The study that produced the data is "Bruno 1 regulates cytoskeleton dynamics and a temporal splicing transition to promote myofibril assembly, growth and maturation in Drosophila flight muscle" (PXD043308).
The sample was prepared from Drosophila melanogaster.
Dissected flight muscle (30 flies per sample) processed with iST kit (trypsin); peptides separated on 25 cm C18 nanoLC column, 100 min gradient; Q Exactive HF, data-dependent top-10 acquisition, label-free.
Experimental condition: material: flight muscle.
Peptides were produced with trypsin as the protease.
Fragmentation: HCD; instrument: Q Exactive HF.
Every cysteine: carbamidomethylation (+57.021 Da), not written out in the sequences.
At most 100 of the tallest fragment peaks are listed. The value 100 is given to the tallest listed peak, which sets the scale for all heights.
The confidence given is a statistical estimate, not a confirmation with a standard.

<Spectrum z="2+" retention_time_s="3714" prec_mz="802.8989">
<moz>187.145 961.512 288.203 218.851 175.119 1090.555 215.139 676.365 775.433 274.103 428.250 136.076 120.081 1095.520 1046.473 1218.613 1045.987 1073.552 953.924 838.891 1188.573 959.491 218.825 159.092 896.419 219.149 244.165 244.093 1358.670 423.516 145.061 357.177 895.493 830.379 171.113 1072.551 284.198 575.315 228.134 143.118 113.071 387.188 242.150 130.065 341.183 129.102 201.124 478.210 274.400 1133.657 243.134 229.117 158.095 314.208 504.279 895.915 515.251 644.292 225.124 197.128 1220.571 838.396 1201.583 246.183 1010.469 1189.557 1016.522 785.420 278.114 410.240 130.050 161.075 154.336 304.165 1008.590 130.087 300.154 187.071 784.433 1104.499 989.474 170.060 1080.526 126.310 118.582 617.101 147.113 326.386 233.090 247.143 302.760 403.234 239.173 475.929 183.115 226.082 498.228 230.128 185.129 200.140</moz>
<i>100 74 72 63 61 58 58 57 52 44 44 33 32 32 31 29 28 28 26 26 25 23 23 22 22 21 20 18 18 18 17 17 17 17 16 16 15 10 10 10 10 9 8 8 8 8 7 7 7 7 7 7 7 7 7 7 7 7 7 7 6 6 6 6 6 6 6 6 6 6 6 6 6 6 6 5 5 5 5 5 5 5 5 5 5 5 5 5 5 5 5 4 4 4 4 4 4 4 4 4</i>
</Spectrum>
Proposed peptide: SGELQEWVTATDIR
Estimated probability: 99%
PTMs: none
Formula: C69H109N19O25
Theoretical neutral mass: 1603.7842 Da
Explained intensity: 35%
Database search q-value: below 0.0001
Protein match: Laminin subunit gamma-1 (LanB2, P15215)
Taxon: Drosophila melanogaster
Order taken from the database: S1-G2
Assigned peaks:
175.12 y1+
288.20 y2+
403.23 y3+
504.28 y4+
575.32 y5+
676.37 y6+
775.43 y7+
961.51 y8+
1090.56 y9+
1218.61 y10+
145.06 b2+
274.10 b3+
387.19 b4+
515.25 b5+
644.29 b6+
830.38 b7+
158.10 y1-NH3+
1072.55 y9-H2O+
1201.58 y10-NH3+
300.15 internal GEL
159.09 immonium W